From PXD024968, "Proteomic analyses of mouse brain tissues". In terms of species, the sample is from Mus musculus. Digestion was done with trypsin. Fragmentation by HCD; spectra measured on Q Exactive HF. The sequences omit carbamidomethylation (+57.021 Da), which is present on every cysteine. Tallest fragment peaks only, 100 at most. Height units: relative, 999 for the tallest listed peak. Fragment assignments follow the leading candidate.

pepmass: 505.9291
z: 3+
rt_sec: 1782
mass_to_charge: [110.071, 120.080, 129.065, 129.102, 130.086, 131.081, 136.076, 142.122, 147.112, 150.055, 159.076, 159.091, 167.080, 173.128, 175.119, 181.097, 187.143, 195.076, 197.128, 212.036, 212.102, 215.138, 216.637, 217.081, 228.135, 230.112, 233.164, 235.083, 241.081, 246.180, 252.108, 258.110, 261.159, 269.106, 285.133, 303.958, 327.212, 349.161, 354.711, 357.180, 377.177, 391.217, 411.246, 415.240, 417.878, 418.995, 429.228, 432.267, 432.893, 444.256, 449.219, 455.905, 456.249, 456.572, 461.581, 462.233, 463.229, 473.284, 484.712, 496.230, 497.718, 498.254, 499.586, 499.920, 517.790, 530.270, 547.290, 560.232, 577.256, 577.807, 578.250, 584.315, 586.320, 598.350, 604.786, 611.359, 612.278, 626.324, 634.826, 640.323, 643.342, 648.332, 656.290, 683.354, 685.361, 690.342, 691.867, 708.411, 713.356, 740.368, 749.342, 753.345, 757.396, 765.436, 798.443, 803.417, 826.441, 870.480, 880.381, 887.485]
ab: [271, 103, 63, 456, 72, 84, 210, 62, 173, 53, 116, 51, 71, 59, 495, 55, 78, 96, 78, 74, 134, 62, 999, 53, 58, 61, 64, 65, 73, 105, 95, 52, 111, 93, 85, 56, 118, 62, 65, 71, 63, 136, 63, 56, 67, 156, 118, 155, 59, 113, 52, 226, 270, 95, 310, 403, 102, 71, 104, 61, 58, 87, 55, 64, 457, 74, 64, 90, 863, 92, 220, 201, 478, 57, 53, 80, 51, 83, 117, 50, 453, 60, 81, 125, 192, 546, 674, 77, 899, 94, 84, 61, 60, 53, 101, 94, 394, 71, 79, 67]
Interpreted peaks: 175.119 is y1 +R, 462.233 is y4 +ASE, 577.256 is y5 +D, 690.342 is y6 +L, 803.417 is y7 +L, 327.212 is b3 +RVA, 456.249 is b4 +E, 584.315 is b5 +Q, 713.356 is b6 +E, 357.180 is b6^2, 826.441 is b7 +L, 560.232 is y5-17, 120.080 is b2-17^2, 685.361 is a6, 798.443 is a7, 499.920 is parent-18^3
Call: RVAEQELLDASER
Match confidence: confident
Lower-ranked matches: none
Modifications: none | Chemical formula: C62H106N20O24 | Calculated monoisotopic mass: 1514.7689 Da | Precursor error: -2.2 ppm | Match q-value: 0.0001 | Protein's organism: Mus musculus | Observed mass: 1514.765 Da